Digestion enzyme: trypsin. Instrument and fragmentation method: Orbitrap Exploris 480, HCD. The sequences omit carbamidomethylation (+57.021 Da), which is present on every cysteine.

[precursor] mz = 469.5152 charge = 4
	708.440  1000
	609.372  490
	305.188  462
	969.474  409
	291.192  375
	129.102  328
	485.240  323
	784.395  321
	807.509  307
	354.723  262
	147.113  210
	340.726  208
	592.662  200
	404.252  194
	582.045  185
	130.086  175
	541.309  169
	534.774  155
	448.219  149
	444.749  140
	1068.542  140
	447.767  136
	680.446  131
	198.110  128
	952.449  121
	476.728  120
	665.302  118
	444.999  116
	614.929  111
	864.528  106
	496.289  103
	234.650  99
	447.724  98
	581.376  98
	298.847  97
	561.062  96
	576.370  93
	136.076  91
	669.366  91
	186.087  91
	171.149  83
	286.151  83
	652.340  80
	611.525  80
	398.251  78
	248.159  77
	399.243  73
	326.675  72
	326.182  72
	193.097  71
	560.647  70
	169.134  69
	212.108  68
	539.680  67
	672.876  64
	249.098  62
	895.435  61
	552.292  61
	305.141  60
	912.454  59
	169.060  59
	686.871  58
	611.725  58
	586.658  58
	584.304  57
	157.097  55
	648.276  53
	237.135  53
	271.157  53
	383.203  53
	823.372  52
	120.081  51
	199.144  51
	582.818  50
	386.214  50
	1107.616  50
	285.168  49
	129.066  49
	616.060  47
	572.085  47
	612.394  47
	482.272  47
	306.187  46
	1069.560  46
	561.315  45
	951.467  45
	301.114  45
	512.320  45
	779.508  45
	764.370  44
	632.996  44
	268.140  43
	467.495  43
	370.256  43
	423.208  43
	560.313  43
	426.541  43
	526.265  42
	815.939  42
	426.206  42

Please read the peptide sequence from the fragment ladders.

The precursor, m/z 469.5152 with charge state 4+, has neutral mass 1874.032 Da.

y series, reading in from the C-terminus, initial value water plus a proton (19.018):
y1 147.113: +128.095 = K
y2 248.159: +101.046 = T
y 404.252: +156.093 = a gap that fits R, or G + V (order open)
y 541.309: +137.057 = H
y 669.366: +128.057 = Q
y 784.395: +115.029 = D
y 912.454: +128.059 = Q
y 969.474: +57.020 = G
y 1068.542: +99.068 = V
Last y ion to MH+: 806.50 = residues left unassigned

We read the b series from the N-terminus, starting from a proton (1.007):
b 482.272: +481.265 = residues left unassigned
b 708.440: +226.168 = a gap consistent with L/I + L/I
b 807.509: +99.069 = V

These singly charged ions give only part of the sequence: <gap 481.265><gap 226.168>VVGQDQH<gap 156.093>TK.

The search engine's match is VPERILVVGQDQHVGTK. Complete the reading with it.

VPER accounts for the 481.265 gap (calc. 481.265).
IL accounts for the 226.168 gap (calc. 226.168).
VG accounts for the 156.093 gap (calc. 156.090).
Whole peptide: calculated 1874.037 Da, measured 1874.032.

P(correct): 0.99
Peak annotations: 147.113 y1+, 248.159 y2+, 404.252 y4+, 541.309 y5+, 271.157 y5++, 669.366 y6+, 784.395 y7+, 912.454 y8+, 969.474 y9+, 485.240 y9++, 1068.542 y10+, 534.774 y10++, 584.304 y11++, 560.313 y15+++, 592.662 y16+++, 444.749 y16++++, 482.272 b4+, 708.440 b6+, 354.723 b6++, 807.509 b7+, 129.102 y1-H2O+, 130.086 y1-NH3+, 652.340 y6-NH3+, 326.182 y6-H2O++, 326.675 y6-NH3++, 895.435 y8-NH3+, 447.724 y8-H2O++, 448.219 y8-NH3++, 951.467 y9-H2O+, 952.449 y9-NH3+, 476.728 y9-NH3++, 526.265 y10-NH3++, 169.134 a2+, 680.446 a6+, 779.508 a7+, 157.097 internal-VG, 171.149 internal-VV-CO, 186.087 internal-GQ, 199.144 internal-VV, 237.135 internal-HV, 268.140 internal-ER-H2O, 286.151 internal-ER, 301.114 internal-GQD, 383.203 internal-PER, 496.289 internal-PERI, 512.320 internal-ERIL, 609.372 internal-PERIL, 444.999 y16++++ iso1, 560.647 y15+++ iso1